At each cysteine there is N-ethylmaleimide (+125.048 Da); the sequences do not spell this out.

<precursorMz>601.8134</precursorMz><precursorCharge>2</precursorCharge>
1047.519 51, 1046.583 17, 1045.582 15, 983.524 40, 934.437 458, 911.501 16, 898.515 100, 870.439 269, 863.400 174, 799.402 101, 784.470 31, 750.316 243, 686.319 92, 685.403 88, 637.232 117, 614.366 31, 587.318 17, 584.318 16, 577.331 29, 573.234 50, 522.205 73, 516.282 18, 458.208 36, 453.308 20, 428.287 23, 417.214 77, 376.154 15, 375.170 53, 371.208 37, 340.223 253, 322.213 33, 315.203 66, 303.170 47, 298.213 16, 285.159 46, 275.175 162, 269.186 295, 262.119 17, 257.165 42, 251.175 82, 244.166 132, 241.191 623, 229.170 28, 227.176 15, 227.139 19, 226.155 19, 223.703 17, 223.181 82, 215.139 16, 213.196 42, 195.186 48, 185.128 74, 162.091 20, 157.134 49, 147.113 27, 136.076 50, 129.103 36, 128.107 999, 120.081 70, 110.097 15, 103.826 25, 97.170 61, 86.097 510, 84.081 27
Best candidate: (ac)-LLAILDM(ox)CK
Confidence: 80%
Fragment ions:
  147.113 y1 +K
  375.170 y2 +C
  522.205 y3 +M(ox)
  637.232 y4 +D
  750.316 y5 +L
  863.400 y6 +I
  934.437 y7 +A
  1047.519 y8 +L
  269.186 b2 +(ac)-LL
  340.223 b3 +A
  453.308 b4 +I
  129.103 y1-H2O
  458.208 y3-CH4SO
  573.234 y4-CH4SO
  686.319 y5-CH4SO
  799.402 y6-CH4SO
  870.439 y7-CH4SO
  983.524 y8-CH4SO
  251.175 b2-H2O
  322.213 b3-H2O
  128.107 a1
  241.191 a2
  157.134 int LA-CO
  185.128 int LA
  227.176 int IL
  298.213 int LAI
  376.154 int LDM(ox)
  84.081 Imm-K-NH3
  86.097 Imm-L/I

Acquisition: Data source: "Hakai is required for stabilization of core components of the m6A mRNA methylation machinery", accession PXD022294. The sample was prepared from Drosophila melanogaster. Sample conditions: strain: S2R+; material: cells; genotype: control knockdown (lacZ dsRNA). Digested with trypsin. Run on Q Exactive Plus, fragmented with HCD.